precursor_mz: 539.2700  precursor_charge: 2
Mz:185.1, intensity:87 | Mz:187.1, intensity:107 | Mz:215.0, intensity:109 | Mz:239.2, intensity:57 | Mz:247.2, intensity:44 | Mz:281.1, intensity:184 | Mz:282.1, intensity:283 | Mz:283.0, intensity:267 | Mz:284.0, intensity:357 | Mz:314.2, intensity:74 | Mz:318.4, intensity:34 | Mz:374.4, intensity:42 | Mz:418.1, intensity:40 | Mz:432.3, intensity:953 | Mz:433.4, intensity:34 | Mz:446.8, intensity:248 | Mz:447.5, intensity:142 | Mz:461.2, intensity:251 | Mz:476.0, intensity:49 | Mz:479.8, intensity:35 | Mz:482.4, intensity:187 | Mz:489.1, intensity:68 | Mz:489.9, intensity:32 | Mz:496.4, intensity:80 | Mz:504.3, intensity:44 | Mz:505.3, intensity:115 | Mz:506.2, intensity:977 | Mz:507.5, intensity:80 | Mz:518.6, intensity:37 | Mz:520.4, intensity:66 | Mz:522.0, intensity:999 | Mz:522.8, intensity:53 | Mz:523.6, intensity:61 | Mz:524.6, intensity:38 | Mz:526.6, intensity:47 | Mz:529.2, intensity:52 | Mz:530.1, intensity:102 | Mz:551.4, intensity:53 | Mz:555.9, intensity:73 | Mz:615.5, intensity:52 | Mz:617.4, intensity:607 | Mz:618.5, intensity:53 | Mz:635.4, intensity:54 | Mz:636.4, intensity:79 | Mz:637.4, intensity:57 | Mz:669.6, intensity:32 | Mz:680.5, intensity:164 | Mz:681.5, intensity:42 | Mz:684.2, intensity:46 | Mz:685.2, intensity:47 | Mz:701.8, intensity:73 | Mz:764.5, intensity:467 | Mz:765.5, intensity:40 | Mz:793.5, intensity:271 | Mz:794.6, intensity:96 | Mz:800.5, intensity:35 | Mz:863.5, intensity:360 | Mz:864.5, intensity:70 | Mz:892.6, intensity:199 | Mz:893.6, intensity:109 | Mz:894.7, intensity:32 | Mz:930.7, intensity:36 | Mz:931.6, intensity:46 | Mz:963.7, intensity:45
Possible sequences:
1) DVVM(ox)PEIMK (prob. 98%)
Chemical formula: C46H80N10O15S2 | Calculated mass: 1076.5246 Da | Precursor mass error: +0.8 ppm | Matched intensity: 33% | Backbone bonds with an ion: 6 of 8 | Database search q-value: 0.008 | From protein: DNA-directed RNA polymerase subunit beta (rpoB, A0A1M5ZRY5) | Residues: 1046-1054 | Taxon: Butyrivibrio fibrisolvens
Identified fragments:
520.4 y4
617.4 y5
764.5 y6
863.5 y7
432.3 y7++
215.0 b2
314.2 b3
461.2 b4
800.5 b7
931.6 b8
187.1 a2
618.5 y5 isotope
765.5 y6 isotope
864.5 y7 isotope

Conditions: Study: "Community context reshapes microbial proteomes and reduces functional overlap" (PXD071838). Digestion enzyme: trypsin. The data were collected using CID fragmentation. The fragment scans are low resolution (about ±0.5 m/z).